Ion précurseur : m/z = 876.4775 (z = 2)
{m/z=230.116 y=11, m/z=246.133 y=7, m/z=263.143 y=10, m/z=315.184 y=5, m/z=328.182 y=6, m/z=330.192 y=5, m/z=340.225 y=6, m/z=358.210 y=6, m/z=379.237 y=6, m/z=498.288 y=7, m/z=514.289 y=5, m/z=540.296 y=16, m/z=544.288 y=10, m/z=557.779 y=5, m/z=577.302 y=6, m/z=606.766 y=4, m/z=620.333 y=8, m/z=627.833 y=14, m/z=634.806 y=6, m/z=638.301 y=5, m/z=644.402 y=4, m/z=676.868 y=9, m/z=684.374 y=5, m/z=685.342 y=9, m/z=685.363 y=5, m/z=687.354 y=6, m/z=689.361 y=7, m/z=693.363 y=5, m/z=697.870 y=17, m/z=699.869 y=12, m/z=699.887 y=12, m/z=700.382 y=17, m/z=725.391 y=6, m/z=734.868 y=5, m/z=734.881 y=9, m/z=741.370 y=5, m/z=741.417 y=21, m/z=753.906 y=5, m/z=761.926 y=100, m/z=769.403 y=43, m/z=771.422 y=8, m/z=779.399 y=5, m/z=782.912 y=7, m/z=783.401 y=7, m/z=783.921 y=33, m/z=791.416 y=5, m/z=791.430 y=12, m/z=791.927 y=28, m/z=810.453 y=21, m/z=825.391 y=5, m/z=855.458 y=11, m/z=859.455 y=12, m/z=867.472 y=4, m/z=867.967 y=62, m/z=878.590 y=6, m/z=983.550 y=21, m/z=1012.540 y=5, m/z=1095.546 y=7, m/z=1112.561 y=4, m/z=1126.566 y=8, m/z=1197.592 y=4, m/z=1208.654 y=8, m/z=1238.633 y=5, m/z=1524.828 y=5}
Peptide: AVLVDKDNKPQWKPN (confident)
Mass error: +2.2 ppm
Intensity explained: 56%
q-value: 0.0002
Specificity: one end was not made by the enzyme
Assigned peaks:
230.116 y2
315.184 internal WK
358.210 y3
498.288 b5
540.296 internal KPQW
544.288 y4
627.833 y10^2
685.342 y11^2
689.361 b12-NH3^2
697.870 b12^2
734.881 y12^2
741.417 b7
761.926 b13^2
769.403 y6
782.912 y13-NH3^2
791.416 y13^2
810.453 b14^2
855.458 b8
867.472 precursor-H2O^2
867.967 precursor-NH3^2
983.550 b9
1126.566 y9
1208.654 b11

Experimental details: The sample was sourced from Adineta vaga. Experimental condition: material: whole animal soluble protein extract. The proteins had been digested by trypsin. Data acquired on timsTOF Pro.